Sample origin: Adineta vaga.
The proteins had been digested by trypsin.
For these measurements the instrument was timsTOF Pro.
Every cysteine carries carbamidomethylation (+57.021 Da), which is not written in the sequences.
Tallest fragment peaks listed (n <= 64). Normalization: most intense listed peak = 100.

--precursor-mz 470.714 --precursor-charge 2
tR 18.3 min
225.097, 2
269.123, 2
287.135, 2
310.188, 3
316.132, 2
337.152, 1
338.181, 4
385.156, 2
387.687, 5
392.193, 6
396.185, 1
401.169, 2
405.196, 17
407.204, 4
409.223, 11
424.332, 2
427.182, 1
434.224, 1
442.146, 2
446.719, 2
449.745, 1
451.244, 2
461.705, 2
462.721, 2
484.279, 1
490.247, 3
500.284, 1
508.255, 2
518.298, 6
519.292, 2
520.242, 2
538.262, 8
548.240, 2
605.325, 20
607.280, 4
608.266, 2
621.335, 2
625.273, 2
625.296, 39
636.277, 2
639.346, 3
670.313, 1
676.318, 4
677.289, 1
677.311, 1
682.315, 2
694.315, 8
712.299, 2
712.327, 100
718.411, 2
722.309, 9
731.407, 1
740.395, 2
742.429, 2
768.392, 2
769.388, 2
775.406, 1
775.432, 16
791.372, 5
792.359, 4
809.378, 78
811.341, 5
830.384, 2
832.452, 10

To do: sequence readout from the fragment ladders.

Neutral mass 939.413 Da (precursor m/z 470.714, 2+).

y-ion ladder, read starting at the C-terminus, from H2O plus a proton (19.018):
y(n) 409.223: +390.205 = a gap (residues unknown)
y(n) 538.262: +129.039 = E
y(n) 625.296: +87.034 = S
y(n) 712.327: +87.031 = S
y(n) 809.378: +97.051 = P
Gap from the last y ion to MH+: 131.04 = M

Result: MPSSE<390.205>, incomplete where a mass is shown.

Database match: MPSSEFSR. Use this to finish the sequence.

- FSR: calculated 390.202, observed 390.205
Its calculated mass is 939.412 Da, and the precursor gives 939.413.

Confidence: very strong
Fragment ions:
- y3, 409.223
- y4, 538.262
- y5, 625.296
- y6, 712.327
- y7, 809.378
- y7++, 405.196
- b3, 316.132
- y3-NH3, 392.193
- y5-H2O, 607.280
- y5-NH3, 608.266
- y6-H2O, 694.315
- y7-H2O, 791.372
- y7-NH3, 792.359
- y7-H2O++, 396.185
- b4-H2O, 385.156
- p-H2O++, 461.705
- int(PSSE), 401.169